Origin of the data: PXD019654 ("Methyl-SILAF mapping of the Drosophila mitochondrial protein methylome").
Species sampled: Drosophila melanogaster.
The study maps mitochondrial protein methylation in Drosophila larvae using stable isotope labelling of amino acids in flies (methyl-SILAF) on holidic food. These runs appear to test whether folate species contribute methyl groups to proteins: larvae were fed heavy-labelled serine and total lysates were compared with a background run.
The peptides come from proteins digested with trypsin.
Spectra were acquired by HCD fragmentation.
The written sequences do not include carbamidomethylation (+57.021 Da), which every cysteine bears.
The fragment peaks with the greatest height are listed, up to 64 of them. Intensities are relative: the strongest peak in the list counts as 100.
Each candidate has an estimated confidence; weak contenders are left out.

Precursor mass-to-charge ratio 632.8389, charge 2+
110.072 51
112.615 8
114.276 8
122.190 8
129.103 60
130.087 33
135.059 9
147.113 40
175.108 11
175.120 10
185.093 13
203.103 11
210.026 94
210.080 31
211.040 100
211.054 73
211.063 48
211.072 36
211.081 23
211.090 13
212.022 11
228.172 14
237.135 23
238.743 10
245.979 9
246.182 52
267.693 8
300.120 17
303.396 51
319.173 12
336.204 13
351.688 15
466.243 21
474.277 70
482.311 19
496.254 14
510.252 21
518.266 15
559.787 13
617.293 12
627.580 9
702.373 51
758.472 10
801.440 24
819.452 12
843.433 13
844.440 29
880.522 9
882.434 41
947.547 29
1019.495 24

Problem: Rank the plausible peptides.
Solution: TTDPPRDVHVK, confident

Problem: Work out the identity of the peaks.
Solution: y8^2 at 474.277; y1-H2O at 129.103; y2 at 246.182; H immonium at 110.072; internal PPRDVH at 702.373; b8 at 882.434; y1 at 147.113; y1-NH3 at 130.087; y8 at 947.547; b9 at 1019.495; internal DPPR at 466.243; b9^2 at 510.252; y4 at 482.311; b3-H2O at 300.120; y2-H2O at 228.172; b10^2 at 559.787; internal VHV at 336.204; b2-H2O at 185.093; a2 at 175.108; b2 at 203.103

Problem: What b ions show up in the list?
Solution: b2, b8, b9 and b10.

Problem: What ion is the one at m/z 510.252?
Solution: The identity of the m/z 510.252 peak is b9^2: the first 9 residues (TTDPPRDVH), charge 2+.

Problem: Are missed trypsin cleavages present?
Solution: 1, located after R6.